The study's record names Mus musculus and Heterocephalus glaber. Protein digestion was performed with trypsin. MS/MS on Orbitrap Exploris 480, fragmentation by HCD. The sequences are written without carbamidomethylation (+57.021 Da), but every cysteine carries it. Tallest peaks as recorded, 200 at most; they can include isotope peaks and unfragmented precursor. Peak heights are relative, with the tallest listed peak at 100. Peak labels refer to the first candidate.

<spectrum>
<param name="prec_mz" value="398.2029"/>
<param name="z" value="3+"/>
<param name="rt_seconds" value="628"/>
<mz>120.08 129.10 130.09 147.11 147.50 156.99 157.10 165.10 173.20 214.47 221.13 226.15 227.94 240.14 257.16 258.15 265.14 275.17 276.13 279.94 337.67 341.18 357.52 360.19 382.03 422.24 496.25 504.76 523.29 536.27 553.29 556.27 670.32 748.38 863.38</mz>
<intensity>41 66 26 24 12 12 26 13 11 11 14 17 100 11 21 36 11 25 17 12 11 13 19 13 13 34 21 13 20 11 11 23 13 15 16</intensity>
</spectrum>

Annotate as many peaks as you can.
y1 +K = 147.11; y2 +Q = 275.17; y3 +F = 422.24; y4 +T = 523.29; y8^2+ = 504.76; y9^2+ +P = 553.29; b3^2+ +SPK = 157.10; b5 +DQ = 556.27; b6 +N = 670.32; y1-H2O = 129.10; y1-NH3 = 130.09; y2-NH3 = 258.15; internal-PK = 226.15; internal-FQ = 276.13; internal-PKD = 341.18; immonium F = 120.08

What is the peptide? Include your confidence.
SPKDQNTFQK - 0.99

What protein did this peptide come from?
FAST kinase domain-containing protein 4 (Tbrg4, A0AAX6SL47, Heterocephalus glaber), residues 445 to 454 (not unique: other genes encoding it, 1).

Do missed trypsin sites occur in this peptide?
Yes; the enzyme missed 1, after K3.

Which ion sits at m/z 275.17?
m/z 275.17: y2, the last 2 residues (QK), charge 1+.